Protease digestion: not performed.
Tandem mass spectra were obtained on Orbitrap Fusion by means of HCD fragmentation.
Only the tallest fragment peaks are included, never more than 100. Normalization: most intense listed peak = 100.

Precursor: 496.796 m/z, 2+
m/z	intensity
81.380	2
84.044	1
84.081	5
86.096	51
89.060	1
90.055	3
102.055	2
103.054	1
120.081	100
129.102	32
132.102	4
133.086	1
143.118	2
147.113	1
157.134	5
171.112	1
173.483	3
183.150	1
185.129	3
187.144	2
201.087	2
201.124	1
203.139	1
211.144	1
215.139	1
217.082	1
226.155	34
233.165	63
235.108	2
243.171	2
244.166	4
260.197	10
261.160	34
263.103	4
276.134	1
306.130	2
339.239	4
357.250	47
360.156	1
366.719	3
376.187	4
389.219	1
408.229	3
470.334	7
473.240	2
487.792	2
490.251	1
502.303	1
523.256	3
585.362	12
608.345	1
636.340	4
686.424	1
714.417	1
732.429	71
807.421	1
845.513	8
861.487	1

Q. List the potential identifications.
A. FLFDIPKI [secure]

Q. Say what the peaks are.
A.
ion	m/z
immonium K-NH3	84.081
immonium L/I	86.096
immonium F	120.081
y1+	132.102
internal-IP-CO	183.150
internal-IP	211.144
internal-PK	226.155
a2+	233.165
internal-FD-CO	235.108
y2-NH3+	243.171
y2+	260.197
b2+	261.160
internal-FD	263.103
y3-H2O+	339.239
y3+	357.250
y6++	366.719
internal-LFD	376.187
b3+	408.229
y4+	470.334
internal-FDIP	473.240
parent-H2O++	487.792
b4+	523.256
y5+	585.362
a5+	608.345
b5+	636.340
y6-H2O+	714.417
y6+	732.429
y7+	845.513
b7+	861.487

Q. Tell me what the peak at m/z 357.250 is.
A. m/z 357.250 is due to y3+, that is, the last 3 residues (PKI), charge 1+.

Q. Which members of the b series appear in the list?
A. b2, b3, b4, b5 and b7.